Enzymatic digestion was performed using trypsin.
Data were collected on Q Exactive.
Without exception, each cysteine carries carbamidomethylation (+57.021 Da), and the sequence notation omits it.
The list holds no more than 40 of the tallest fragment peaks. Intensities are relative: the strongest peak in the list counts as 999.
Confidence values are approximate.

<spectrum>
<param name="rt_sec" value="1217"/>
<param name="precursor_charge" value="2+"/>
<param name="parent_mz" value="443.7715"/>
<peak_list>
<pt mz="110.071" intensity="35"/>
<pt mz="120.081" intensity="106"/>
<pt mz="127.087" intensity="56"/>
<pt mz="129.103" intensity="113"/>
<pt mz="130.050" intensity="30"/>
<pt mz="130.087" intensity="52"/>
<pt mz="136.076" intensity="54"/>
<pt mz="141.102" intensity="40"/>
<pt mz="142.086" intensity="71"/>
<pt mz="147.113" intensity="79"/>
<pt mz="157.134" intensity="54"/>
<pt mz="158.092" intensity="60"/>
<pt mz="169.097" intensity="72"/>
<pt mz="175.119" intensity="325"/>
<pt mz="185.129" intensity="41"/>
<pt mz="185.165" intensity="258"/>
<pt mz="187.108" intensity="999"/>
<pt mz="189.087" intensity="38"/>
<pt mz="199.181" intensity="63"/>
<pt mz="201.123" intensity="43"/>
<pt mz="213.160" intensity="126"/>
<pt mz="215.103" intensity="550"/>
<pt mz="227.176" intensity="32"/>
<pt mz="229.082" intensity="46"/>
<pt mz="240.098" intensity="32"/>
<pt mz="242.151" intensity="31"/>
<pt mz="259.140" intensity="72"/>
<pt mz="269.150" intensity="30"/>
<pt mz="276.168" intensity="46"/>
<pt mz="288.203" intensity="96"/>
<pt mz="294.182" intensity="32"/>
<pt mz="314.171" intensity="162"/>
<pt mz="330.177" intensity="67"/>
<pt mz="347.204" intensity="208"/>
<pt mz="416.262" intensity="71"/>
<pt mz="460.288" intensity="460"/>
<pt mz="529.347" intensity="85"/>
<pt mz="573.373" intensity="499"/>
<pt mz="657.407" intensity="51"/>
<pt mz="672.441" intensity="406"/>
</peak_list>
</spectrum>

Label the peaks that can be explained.
y1 +R at 175.12; y2 +T at 276.17; y4 +AL at 460.29; y5 +L at 573.37; y6 +V at 672.44; b2 +DV at 215.10; b3 +V at 314.17; y1-NH3 at 158.09; y2-NH3 at 259.14; a2 at 187.11; internal-LA-CO at 157.13; internal-LA at 185.13; internal-VL-CO at 185.17; internal-VL at 213.16

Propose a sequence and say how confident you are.
DVVLALTR (strong); DVVLLATR (very weak)
These differ by one swap of neighbours.

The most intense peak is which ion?
m/z 187.108 is labelled a2, which refers to the first 2 residues (DV), charge 1+, minus CO.

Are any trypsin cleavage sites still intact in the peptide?
Missed sites: 0.

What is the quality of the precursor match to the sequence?
Theory gives m/z 443.7715; the error is then +0.1 ppm.

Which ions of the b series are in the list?
b2 and b3.